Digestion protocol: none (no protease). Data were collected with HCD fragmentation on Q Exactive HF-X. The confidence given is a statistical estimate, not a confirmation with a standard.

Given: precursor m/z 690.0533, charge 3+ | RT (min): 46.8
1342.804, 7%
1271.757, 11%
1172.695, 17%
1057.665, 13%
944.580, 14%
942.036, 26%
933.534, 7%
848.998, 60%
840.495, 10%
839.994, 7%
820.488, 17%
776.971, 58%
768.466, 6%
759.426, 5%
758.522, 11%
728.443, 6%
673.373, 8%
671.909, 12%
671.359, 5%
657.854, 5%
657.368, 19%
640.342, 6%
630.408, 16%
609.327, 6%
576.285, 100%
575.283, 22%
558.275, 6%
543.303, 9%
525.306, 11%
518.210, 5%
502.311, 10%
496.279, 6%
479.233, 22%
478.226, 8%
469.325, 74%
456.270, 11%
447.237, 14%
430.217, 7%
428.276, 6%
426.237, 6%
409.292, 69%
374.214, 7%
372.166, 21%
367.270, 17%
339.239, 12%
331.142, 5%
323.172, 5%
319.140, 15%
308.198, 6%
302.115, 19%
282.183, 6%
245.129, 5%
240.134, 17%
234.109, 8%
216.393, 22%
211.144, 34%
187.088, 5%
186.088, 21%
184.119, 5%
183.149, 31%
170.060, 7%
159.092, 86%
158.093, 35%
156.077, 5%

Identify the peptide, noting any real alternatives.
- NAWGSPLAVDLWKKKRAQ: 99%

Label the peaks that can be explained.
{"y(3)": 374.214, "y(4)": 502.311, "y(5)": 630.408, "y(7)": 944.580, "y(8)": 1057.665, "y(9)": 1172.695, "y(10)": 1271.757, "y(11)": 1342.804, "y(11)++": 671.909, "y(12)++": 728.443, "y(13)++": 776.971, "y(14)++": 820.488, "y(15)++": 848.998, "y(16)++": 942.036, "b(2)": 186.088, "b(3)": 372.166, "y(13)-NH3++": 768.466, "y(15)-H2O++": 839.994, "y(15)-NH3++": 840.495, "y(16)-NH3++": 933.534, "a(2)": 158.093, "int(PL-CO)": 183.149, "int(PL)": 211.144, "int(PLA)": 282.183, "int(WGS)": 331.142, "int(PLAVD)": 496.279, "imm W": 159.092}

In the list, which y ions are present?
y3, y4, y5, y7, y8, y9, y10, y11, y12, y13, y14, y15 and y16.

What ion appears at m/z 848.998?
The peak at m/z 848.998 is y(15)++: the last 15 residues (GSPLAVDLWKKKRAQ), charge 2+.

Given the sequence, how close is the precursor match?
m/z (calc) = 690.0532; error = +0.1 ppm.